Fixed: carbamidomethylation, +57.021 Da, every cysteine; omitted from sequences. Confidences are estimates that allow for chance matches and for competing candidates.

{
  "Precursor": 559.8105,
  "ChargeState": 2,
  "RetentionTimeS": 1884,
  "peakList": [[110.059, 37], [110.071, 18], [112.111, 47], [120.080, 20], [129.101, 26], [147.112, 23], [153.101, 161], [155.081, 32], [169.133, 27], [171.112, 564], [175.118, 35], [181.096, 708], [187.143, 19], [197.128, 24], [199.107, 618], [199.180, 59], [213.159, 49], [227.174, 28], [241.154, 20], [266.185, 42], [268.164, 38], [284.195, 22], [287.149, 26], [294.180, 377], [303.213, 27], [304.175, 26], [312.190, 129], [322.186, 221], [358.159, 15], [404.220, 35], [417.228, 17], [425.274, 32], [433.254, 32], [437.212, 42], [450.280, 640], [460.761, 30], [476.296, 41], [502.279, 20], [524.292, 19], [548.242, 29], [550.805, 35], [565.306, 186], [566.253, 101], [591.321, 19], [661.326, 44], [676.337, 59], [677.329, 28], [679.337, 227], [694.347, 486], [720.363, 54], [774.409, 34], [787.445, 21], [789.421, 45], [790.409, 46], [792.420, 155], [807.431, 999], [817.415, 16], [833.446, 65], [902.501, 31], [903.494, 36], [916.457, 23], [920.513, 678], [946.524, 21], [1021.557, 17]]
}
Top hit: (+26)-ATILEDFRK [0.75]
Annotated peaks: imm F (120.080), y1-H2O (129.101), y1 (147.112), a2 (171.112), b2-H2O (181.096), b2 (199.107), IL-CO internal (199.180), IL internal (227.174), a3 (284.195), b3-H2O (294.180), y2 (303.213), FR internal (304.175), b3 (312.190), LED internal (358.159), y6++ (404.220), b4 (425.274), y3-NH3 (433.254), y3 (450.280), y7++ (460.761), y8-H2O++ (502.279), EDFR internal (548.242), parent-H2O++ (550.805), y4 (565.306), y5-H2O (676.337), y5 (694.347), y6-H2O (789.421), y6-NH3 (790.409), y6 (807.431), y7-H2O (902.501), y7-NH3 (903.494), y7 (920.513), y8 (1021.557)

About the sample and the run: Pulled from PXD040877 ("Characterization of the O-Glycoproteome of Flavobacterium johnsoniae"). Sample: Flavobacterium johnsoniae UW101. Sample conditions: strain: UW101; material: soluble fraction; extract: SDS-PAGE gel bands, trypsin digest. Protein digestion was performed with trypsin. MS/MS acquired on Orbitrap Fusion Lumos.